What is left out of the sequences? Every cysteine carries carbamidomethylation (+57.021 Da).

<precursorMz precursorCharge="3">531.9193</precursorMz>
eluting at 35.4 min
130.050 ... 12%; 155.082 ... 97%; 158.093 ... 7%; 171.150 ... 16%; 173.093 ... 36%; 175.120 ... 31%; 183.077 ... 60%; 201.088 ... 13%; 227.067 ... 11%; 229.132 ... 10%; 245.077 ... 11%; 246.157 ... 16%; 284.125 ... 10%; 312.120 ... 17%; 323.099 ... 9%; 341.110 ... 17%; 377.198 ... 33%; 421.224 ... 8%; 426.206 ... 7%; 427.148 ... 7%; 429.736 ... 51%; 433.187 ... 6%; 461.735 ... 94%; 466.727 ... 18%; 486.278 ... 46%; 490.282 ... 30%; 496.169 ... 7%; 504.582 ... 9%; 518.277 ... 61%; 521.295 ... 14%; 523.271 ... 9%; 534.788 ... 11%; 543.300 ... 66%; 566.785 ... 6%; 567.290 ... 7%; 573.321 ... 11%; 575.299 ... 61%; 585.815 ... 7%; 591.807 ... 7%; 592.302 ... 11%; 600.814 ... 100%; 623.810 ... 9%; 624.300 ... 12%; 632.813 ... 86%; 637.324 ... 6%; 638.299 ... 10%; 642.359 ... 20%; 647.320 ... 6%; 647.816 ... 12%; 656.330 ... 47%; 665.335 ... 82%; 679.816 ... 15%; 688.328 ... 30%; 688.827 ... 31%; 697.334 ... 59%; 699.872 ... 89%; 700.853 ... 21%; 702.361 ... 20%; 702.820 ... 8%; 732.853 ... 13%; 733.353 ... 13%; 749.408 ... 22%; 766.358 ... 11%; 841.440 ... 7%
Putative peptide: EAEDNIREM[+15.9949]LMAR
Probability: 0.99
Could also be: n/a
Modifications: oxidation on M9 | Formula: C63H108N20O24S2 | Calculated mass: 1592.7287 Da | Error: +4.6 ppm | Bonds covered: 12 of 12 | Source protein: Prefoldin subunit 1 (PFDN1, O60925) | Taxon: Homo sapiens | Neutral mass: 1592.736 Da
Peak identities: 600.814: y10-CH4SO++, 461.735: y7++, 632.813: y10++, 665.335: y11-CH4SO++, 543.300: y9-CH4SO++, 518.277: y8++, 575.299: y9++, 183.077: b2-H2O, 697.334: y11++, 429.736: y7-CH4SO++, 486.278: y8-CH4SO++, 173.093: a2, 377.198: y3, 688.827: y11-NH3++, 175.120: y1, 688.328: y11-H2O++, 490.282: y4, 700.853: y12-CH4SO++, 702.361: y6-CH4SO, 312.120: b3-H2O, 246.157: y2, 733.353: y12++ M+1, 201.088: b2, 732.853: y12++, 624.300: y10-NH3++, 227.067: internal ED-H2O, 766.358: y6, 573.321: y5-CH4SO, 245.077: internal ED, 229.132: y2-NH3, 623.810: y10-H2O++, 427.148: b4-H2O, 567.290: y9-NH3++ M+1, 158.093: y1-NH3, 566.785: y9-NH3++, 637.324: y5, 433.187: internal REM[+15.9949]

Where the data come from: Origin (species): Homo sapiens. Digestion: trypsin. These are HCD spectra.